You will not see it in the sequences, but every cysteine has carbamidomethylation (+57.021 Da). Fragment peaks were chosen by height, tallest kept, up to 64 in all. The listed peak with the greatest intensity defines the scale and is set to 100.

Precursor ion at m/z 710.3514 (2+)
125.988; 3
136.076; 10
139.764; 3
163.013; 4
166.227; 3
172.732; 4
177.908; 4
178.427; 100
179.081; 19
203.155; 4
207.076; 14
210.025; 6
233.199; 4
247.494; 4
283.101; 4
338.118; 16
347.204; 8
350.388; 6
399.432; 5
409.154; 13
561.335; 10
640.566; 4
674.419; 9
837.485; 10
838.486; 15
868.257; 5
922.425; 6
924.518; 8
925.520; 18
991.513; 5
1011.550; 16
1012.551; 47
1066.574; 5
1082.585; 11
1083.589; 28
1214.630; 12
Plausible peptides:
#1 [+43.0058]-YMASSYLTLTAR (prob. 90%)
Modifications: carbamylation on the N-terminus | Theoretical neutral mass: 1418.6864 Da | Error: +1.3 ppm | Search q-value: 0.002
Fragment ions: 136.076 [immonium Y] | 179.081 [a1+] | 207.076 [b1+] | 338.118 [b2+] | 347.204 [y3+] | 409.154 [b3+] | 561.335 [y5+] | 674.419 [y6+] | 837.485 [y7+] | 924.518 [y8+] | 1011.550 [y9+] | 1082.585 [y10+]

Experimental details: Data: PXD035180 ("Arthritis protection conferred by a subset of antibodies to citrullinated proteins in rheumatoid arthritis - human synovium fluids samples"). The sample comes from Homo sapiens. Experimental condition: material: synovial fluid, immunoprecipitated; clinical group: rheumatoid arthritis. Proteins were cut into peptides with trypsin. The peptide ions were fragmented by HCD; the mass spectrometer was Orbitrap Fusion Lumos.